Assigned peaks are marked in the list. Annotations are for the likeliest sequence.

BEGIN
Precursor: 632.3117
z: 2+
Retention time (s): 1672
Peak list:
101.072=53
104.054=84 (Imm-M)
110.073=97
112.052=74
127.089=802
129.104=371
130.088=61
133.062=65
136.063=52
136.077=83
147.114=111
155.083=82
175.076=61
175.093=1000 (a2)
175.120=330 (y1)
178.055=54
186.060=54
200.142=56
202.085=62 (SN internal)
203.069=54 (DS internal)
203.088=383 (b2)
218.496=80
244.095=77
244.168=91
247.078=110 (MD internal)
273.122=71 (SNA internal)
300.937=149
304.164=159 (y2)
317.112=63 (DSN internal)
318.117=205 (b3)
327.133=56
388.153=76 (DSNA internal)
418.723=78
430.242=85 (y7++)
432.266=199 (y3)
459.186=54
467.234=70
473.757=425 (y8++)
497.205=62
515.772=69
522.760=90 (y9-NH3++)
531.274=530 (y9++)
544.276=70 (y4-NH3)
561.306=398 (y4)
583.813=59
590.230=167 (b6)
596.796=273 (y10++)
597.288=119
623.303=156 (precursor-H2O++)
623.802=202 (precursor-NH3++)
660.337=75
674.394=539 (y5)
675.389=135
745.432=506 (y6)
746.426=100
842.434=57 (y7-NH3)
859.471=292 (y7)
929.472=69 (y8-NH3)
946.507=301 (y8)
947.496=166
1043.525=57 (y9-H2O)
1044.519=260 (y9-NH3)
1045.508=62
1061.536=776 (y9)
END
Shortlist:
  AMDSNAIEKER, 99%
Modifications: none
Formula: C50H86N16O20S
Monoisotopic mass: 1262.5925 Da
Precursor error: +12.9 ppm
Intensity explained: 69%
Taxon: Brochothrix thermosphacta
Order taken from the database: none

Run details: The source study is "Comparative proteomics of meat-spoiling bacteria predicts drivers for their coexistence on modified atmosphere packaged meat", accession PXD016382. Conditions of this sample: material: bacterial cells; medium: meat simulation medium; time: exponential growth phase. Digest: trypsin. Instrument: Q Exactive HF-X; fragmentation: HCD.